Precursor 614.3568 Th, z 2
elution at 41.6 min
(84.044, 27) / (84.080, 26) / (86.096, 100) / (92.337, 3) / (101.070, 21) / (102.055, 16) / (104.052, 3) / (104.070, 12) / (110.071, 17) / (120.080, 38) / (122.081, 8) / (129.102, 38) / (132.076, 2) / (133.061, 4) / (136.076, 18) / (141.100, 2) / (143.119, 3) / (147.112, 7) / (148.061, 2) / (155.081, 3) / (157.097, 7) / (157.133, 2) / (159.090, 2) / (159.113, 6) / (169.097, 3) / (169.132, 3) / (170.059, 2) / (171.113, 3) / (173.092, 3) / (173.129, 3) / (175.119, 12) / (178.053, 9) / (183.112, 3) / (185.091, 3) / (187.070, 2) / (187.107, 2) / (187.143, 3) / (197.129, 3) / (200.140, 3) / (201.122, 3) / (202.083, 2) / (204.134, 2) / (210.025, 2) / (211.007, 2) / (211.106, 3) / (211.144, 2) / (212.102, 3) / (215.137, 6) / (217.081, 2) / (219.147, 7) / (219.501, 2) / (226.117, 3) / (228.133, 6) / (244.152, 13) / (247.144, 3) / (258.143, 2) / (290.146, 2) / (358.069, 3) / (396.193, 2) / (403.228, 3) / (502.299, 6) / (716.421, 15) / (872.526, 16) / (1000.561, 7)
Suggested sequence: LNQGVTLVLDR
Conf.: 99%
Alternative assignments: nothing close
Modifications: none | Precursor error: +0.6 ppm | Bond coverage: 7 of 10 | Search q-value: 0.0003 | Protein match: Thymidylate kinase (Dtymk, P97930) | Organism: Mus musculus
Peak identities:
(84.044, 27) (Imm-Q-NH3) / (84.080, 26) (unknown) / (86.096, 100) (Imm-L/I) / (92.337, 3) (unknown) / (101.070, 21) (Imm-Q) / (102.055, 16) (unknown) / (104.052, 3) (unknown) / (104.070, 12) (unknown) / (110.071, 17) (unknown) / (120.080, 38) (unknown) / (122.081, 8) (unknown) / (129.102, 38) (unknown) / (132.076, 2) (unknown) / (133.061, 4) (unknown) / (136.076, 18) (unknown) / (141.100, 2) (unknown) / (143.119, 3) (unknown) / (147.112, 7) (unknown) / (148.061, 2) (unknown) / (155.081, 3) (unknown) / (157.097, 7) (unknown) / (157.133, 2) (unknown) / (159.090, 2) (unknown) / (159.113, 6) (unknown) / (169.097, 3) (unknown) / (169.132, 3) (unknown) / (170.059, 2) (unknown) / (171.113, 3) (unknown) / (173.092, 3) (unknown) / (173.129, 3) (unknown) / (175.119, 12) (y1+) / (178.053, 9) (unknown) / (183.112, 3) (unknown) / (185.091, 3) (unknown) / (187.070, 2) (unknown) / (187.107, 2) (unknown) / (187.143, 3) (unknown) / (197.129, 3) (unknown) / (200.140, 3) (a2+) / (201.122, 3) (unknown) / (202.083, 2) (unknown) / (204.134, 2) (unknown) / (210.025, 2) (unknown) / (211.007, 2) (unknown) / (211.106, 3) (b2-NH3+) / (211.144, 2) (unknown) / (212.102, 3) (unknown) / (215.137, 6) (unknown) / (217.081, 2) (unknown) / (219.147, 7) (unknown) / (219.501, 2) (unknown) / (226.117, 3) (unknown) / (228.133, 6) (b2+) / (244.152, 13) (unknown) / (247.144, 3) (unknown) / (258.143, 2) (internal-GVT) / (290.146, 2) (y2+) / (358.069, 3) (unknown) / (396.193, 2) (b4-NH3+) / (403.228, 3) (y3+) / (502.299, 6) (y4+) / (716.421, 15) (y6+) / (872.526, 16) (y8+) / (1000.561, 7) (y9+)

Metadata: organism=Mus musculus. Proteome comparison of slowly dividing versus rapidly dividing embryonic neural progenitor cells from mouse lateral ganglionic eminence. H2B-GFP label retention after a single doxycycline pulse at E9.5 was used to sort CD133+CD24– progenitors at E17.5 into GFP++ (slowly dividing), GFP+ and GFP– (rapidly dividing) fractions. The protease here was trypsin. Mass spectrometer: Q Exactive.